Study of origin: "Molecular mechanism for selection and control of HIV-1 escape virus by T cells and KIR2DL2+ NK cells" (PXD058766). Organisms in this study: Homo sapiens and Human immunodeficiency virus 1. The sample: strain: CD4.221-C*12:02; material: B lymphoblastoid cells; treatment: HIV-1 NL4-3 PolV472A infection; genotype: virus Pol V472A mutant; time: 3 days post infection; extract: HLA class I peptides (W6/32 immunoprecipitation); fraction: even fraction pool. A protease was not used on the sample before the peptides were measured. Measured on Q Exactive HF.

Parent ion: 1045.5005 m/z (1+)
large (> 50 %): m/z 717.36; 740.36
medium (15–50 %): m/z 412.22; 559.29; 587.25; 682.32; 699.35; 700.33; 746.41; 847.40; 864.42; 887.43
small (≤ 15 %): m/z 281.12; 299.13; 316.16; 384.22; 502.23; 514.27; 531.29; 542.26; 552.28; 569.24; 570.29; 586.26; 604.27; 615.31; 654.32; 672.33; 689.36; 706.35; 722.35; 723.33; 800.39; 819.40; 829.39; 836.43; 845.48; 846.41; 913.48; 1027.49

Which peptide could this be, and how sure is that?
{"SAFPSNIFY": "99%"}

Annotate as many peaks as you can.
y6 (740.36), y7 (887.43), b6 (604.27), b7 (717.36), b8 (864.42), y6-H2O (722.35), y6-NH3 (723.33), b6-H2O (586.26), b6-NH3 (587.25), b7-H2O (699.35), b7-NH3 (700.33), b8-H2O (846.41), b8-NH3 (847.40), a7 (689.36), a8 (836.43), p-H2O (1027.49), internal-PSN-H2O (281.12), internal-PSN (299.13), internal-PSNI (412.22), internal-PSNIF (559.29)

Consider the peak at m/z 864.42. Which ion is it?
mz=864.42; ion=b8; description=the first 8 residues (SAFPSNIF), charge 1+

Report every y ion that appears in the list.
y6 and y7.

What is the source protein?
Regulator of nonsense transcripts 1 (UPF1, Q92900, Homo sapiens), residues 720 to 728.